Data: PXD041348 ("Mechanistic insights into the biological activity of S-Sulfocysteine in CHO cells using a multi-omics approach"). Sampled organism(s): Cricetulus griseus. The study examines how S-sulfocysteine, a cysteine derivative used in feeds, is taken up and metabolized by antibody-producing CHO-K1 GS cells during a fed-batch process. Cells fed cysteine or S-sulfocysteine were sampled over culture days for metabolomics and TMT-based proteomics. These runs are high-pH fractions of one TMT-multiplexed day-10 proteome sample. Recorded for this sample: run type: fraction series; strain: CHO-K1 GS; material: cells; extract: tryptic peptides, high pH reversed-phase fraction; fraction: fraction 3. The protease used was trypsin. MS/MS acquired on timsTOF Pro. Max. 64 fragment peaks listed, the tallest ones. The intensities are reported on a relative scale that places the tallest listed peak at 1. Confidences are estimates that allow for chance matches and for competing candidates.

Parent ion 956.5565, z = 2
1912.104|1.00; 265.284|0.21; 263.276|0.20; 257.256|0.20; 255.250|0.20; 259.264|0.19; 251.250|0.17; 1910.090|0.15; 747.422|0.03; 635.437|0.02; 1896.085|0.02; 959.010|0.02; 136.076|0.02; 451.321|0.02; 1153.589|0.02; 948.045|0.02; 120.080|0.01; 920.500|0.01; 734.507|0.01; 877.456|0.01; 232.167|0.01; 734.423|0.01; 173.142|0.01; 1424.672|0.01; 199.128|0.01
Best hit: [+304.2071]-EEAISNMVVALK[+304.2071]
Reliability: probable
Mods: a TMTpro tag on the N-terminus and a TMTpro tag on K12
Monoisotopic mass: 1911.0996 Da
Backbone bonds with an ion: 4 of 11
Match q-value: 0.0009
Order not fixed by the main ion series: E1-I4, S5-V8, A10-L11
Fragment annotation: 451.321 y1 | 635.437 y3 | 734.507 y4 | 747.422 b4 | 948.045 prec-17^2 | 1912.104 prec